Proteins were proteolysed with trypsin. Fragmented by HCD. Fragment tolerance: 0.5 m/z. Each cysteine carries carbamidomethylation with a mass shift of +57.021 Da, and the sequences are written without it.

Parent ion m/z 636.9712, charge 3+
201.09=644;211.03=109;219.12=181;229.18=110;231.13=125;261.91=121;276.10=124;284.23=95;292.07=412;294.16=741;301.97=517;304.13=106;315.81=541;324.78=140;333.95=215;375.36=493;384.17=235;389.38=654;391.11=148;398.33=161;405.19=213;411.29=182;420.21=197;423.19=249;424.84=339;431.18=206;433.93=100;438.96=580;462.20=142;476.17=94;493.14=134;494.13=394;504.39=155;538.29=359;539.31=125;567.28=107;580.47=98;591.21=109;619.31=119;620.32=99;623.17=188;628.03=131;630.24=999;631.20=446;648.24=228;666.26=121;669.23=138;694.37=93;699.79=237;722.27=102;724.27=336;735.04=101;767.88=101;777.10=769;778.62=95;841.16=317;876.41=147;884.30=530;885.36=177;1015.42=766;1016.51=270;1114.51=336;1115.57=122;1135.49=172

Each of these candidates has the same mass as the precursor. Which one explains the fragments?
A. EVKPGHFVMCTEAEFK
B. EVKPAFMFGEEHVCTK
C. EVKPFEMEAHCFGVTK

A: EVKPGHFVMCTEAEFK.

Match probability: 0.99
Fragment assignments: {"201.09": "a2", "211.03": "b2-18", "229.18": "b2", "276.10": "y2-18", "294.16": "y2", "324.78": "b6^2+", "398.33": "b7^2+", "405.19": "y3-18", "423.19": "y3", "476.17": "y4-18", "493.14": "b5-18", "494.13": "y4", "504.39": "b9-18^2+", "623.17": "y5", "648.24": "b6", "724.27": "y6", "735.04": "b13-18^2+", "777.10": "y13^2+", "841.16": "y14^2+", "876.41": "b8-18", "884.30": "y7", "885.36": "y7 iso1", "1015.42": "y8", "1016.51": "y8 iso1", "1114.51": "y9", "1115.57": "y9 iso1"}